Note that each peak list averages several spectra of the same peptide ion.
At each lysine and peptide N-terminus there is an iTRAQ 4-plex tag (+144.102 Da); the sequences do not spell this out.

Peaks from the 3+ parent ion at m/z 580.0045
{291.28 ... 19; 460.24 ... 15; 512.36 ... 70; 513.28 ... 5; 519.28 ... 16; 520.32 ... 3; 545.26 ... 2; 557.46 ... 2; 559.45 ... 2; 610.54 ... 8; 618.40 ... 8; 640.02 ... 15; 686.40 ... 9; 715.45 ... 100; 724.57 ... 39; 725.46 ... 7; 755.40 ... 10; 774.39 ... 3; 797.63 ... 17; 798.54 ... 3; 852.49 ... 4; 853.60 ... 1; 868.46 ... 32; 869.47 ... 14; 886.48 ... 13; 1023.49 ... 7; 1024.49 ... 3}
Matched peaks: 291.28 y(1), 460.24 b(3), 512.36 b(8)²⁺, 519.28 y(3), 520.32 y(3) M+1, 610.54 b(10)²⁺, 618.40 y(4), 640.02 y(10)²⁺, 686.40 b(5), 715.45 y(5), 724.57 b(12)²⁺, 755.40 b(6)-H2O, 852.49 y(6), 853.60 y(6) M+1, 868.46 b(7)-H2O, 869.47 b(7)-H2O M+1, 886.48 b(7), 1023.49 b(8), 1024.49 b(8) M+1
Candidates, best first:
* EADLISLHPVLDK [99%]
Mods: only the fixed ones
Molecular formula: C73[13C]6H132N18[15N]2O23
Monoisotopic mass: 1736.9916 Da
Explained intensity: 90%
Backbone bonds with an ion: 7 of 12
Protein: Glycerate dehydrogenase HPR, peroxisomal (HPR, Q9C9W5)
Organism: Arabidopsis thaliana
Order taken from the database: E1-D3, S6-L7, L11-D12

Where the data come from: This sample is of Arabidopsis thaliana origin. Acquired with CID fragmentation. Fragment masses are of low resolution, good to about 0.5 m/z.